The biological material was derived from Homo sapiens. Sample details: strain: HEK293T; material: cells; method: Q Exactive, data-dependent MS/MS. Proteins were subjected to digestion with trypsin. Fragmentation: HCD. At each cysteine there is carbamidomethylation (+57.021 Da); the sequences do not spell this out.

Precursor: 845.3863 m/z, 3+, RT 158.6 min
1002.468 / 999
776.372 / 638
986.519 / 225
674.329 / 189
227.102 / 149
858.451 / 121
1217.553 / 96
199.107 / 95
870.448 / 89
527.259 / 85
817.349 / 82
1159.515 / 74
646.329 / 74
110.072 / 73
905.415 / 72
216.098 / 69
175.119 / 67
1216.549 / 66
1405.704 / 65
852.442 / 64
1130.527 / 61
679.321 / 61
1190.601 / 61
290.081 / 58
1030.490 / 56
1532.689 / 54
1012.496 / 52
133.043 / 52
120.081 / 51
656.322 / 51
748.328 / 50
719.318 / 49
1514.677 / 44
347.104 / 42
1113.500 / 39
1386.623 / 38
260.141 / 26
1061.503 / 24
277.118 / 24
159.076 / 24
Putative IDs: {"EFIHFPVCEGTSQPEPSCSAVR": "secure"}
PTMs: only the fixed ones | Molecular formula: C109H164N30O36S2 | Calculated monoisotopic mass: 2533.1366 Da | Mass error: +0.2 ppm | Explained intensity: 81% | Bonds covered: 14 of 21 | Protein: Myb/SANT-like DNA-binding domain-containing protein 3 (MSANTD3, Q96H12) | Residues: 155-176 | Precursor neutral mass: 2533.137 Da | Order taken from the database: E1-F2, I3-H4, P6-V7, S17-V21
Identified fragments:
| m/z | ion |
|---|---|
| 110.07 | imm(H) |
| 120.08 | imm(F) |
| 133.04 | imm(C(cam)) |
| 159.08 | internal GT |
| 175.12 | y1 |
| 199.11 | internal PE-28 |
| 216.10 | internal SQ |
| 227.10 | internal PE |
| 277.12 | b2 |
| 290.08 | internal CE |
| 347.10 | internal CEG |
| 527.26 | b4 |
| 656.32 | b5-18 |
| 674.33 | b5 |
| 679.32 | y6 |
| 776.37 | y7 |
| 852.44 | b7-18 |
| 870.45 | b7 |
| 905.42 | y8 |
| 1002.47 | y9 |
| 1030.49 | b8 |
| 1113.50 | y10-17 |
| 1130.53 | y10 |
| 1159.52 | b9 |
| 1216.55 | b10 |
| 1217.55 | y11 |
| 1386.62 | b12-18 |
| 1514.68 | b13-18 |
| 1532.69 | b13 |